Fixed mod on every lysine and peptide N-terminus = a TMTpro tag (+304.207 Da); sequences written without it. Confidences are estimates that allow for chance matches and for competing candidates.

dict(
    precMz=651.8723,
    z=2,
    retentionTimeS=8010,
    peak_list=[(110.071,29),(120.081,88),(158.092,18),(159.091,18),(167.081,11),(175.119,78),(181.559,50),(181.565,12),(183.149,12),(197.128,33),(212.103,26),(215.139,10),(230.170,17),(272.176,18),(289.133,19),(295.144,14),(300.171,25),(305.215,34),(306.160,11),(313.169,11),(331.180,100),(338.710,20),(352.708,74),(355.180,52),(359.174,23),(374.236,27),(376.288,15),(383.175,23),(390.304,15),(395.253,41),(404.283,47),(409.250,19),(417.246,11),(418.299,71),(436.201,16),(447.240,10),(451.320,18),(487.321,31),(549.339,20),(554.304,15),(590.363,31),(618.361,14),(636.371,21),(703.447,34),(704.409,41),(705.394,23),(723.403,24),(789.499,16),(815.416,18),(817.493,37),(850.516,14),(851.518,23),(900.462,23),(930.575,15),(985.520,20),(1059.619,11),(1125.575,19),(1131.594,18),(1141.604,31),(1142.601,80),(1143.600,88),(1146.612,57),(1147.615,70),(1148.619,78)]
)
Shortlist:
1. VWLFFMR, probability 99%
Mods: only the fixed ones
Chemical formula: C59[13C]7H96N12[15N]2O11S
Bond coverage: 6 of 6
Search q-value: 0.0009
Protein: Pre-mRNA-processing-splicing factor 8 (PRPF8, Q6P2Q9)
Position in protein: 636-642
Taxon: Homo sapiens
Measured neutral mass: 1301.730 Da
Stretches of unproven order: none
Marked peaks: y1 at 175.119, y2 at 306.160, b1 at 404.283, b2 at 590.363, b3 at 703.447, b4 at 850.516, y1-NH3 at 158.092, y2-NH3 at 289.133, y3-NH3 at 436.201, a1 at 376.288, imm. F at 120.081, imm. W at 159.091, intact tag at 305.215

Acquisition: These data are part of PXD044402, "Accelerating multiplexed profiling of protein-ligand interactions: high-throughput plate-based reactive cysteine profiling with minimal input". The sample is from Homo sapiens. Proteins were digested with trypsin. The fragmentation method was HCD, and the measurements were made on Orbitrap Eclipse.